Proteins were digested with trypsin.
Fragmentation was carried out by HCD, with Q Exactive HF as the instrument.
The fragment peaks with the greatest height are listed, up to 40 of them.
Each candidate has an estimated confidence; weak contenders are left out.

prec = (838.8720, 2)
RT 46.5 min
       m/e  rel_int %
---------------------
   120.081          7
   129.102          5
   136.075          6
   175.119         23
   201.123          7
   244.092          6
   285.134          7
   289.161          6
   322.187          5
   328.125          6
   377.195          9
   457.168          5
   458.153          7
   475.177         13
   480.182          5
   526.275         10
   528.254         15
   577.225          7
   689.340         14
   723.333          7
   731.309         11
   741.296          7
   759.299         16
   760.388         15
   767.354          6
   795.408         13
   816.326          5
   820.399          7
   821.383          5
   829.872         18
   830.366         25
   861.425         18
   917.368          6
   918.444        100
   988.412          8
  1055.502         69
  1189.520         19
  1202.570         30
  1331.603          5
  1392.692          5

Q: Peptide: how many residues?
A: Its length is 15 residues.

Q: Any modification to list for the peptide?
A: None.

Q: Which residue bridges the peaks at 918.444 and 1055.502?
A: Spacing 137.058 -> histidine (H), residue mass 137.059.

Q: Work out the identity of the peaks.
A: 175.119 (y1 +R), 322.187 (y2 +F), 526.275 (y4 +GF), 689.340 (y5 +Y), 861.425 (y7 +TA), 918.444 (y8 +G), 1055.502 (y9 +H), 528.254 (y9²⁺), 1202.570 (y10 +F), 1331.603 (y11 +E), 723.333 (y12²⁺ +N), 475.177 (b5), 759.299 (b7 +FH), 816.326 (b8 +G), 917.368 (b9 +T), 988.412 (b10 +A), 328.125 (b4-H2O), 457.168 (b5-H2O), 458.153 (b5-NH3), 741.296 (b7-H2O), 731.309 (a7), 829.872 (precursor-H2O²⁺), 830.366 (precursor-NH3²⁺), 244.092 (internal-NE), 285.134 (internal-FH), 120.081 (F immonium), 136.075 (Y immonium)

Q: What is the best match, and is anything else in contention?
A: SGSNEFHGTAYGFFR 90%

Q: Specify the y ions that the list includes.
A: y1, y2, y4, y5, y7, y8, y9, y10, y11 and y12.

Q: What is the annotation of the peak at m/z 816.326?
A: m/z 816.326 = b8; the first 8 residues (SGSNEFHG), charge 1+.